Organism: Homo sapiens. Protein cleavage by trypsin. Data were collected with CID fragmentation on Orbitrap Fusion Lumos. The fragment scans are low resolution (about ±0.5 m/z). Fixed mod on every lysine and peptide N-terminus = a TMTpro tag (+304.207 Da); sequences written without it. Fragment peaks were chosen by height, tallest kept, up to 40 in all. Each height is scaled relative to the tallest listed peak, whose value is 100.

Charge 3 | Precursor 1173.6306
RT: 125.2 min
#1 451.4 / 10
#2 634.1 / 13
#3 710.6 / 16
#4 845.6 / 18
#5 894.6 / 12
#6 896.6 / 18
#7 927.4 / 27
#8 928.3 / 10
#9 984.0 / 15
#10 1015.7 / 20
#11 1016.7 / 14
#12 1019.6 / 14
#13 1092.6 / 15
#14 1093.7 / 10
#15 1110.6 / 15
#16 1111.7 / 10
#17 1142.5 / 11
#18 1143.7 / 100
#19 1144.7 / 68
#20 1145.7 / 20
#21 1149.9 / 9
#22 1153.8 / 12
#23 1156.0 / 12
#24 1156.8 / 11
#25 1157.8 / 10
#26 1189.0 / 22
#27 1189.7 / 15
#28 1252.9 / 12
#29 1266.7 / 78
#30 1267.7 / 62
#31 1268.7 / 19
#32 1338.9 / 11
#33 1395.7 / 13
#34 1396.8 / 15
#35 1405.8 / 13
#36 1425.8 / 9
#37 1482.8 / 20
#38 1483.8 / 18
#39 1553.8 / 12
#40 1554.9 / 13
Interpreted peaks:
1143.7 → b8
1266.7 → y8
1144.7 → b8 isotope
1267.7 → y8 isotope
927.4 → b15^2+
1189.0 → y19^2+
1015.7 → b7
1482.8 → y10 or b12
896.6 → y5
845.6 → b5
710.6 → y4
984.0 → b16^2+
1016.7 → b7 isotope
1554.9 → y11 isotope
1395.7 → y9
634.1 → y8^2+
1553.8 → y11
1252.9 → y20^2+
451.4 → y1
1425.8 → b11
Sequences that fit:
#1 AEIQVGLQPGQGEQLLASEPSWWTTGK (prob. 90%)
Mods: only the fixed ones | Formula: C146[13C]14H250N36[15N]4O48 | Mass error: -0.1 ppm | Matched intensity: 68% | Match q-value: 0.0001 | Taxon: Homo sapiens | Observed mass: 3517.870 Da